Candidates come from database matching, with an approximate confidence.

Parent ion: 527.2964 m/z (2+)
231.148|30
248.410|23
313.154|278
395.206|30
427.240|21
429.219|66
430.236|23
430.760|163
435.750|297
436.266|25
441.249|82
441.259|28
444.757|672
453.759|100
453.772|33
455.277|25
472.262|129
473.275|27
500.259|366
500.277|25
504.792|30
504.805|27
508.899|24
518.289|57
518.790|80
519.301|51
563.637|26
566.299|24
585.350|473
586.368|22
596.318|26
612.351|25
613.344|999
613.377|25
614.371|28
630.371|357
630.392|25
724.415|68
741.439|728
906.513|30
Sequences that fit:
1) RGSQALKFF (0.99)
Formula: C49H76N14O12; Calculated mass: 1052.5767 Da; Bonds covered: 5 of 8; Taxon: Mus musculus
Annotation:
- y2, 313.154
- y3, 441.249
- b4, 429.219
- b5, 500.259
- b6, 613.344
- b7, 741.439
- b8^2, 444.757
- b6-NH3, 596.318
- b7-NH3, 724.415
- b8-H2O^2, 435.750
- a5, 472.262
- a6, 585.350
- precursor-H2O^2, 518.289
- precursor-NH3^2, 518.790

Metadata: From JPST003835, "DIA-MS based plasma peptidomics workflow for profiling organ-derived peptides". The sample originates from Mus musculus. Experimental condition: material: plasma; extract: endogenous peptide extract. Keep in mind that nobody digested this sample with a protease before measuring it. The experiment used timsTOF HT as its mass spectrometer.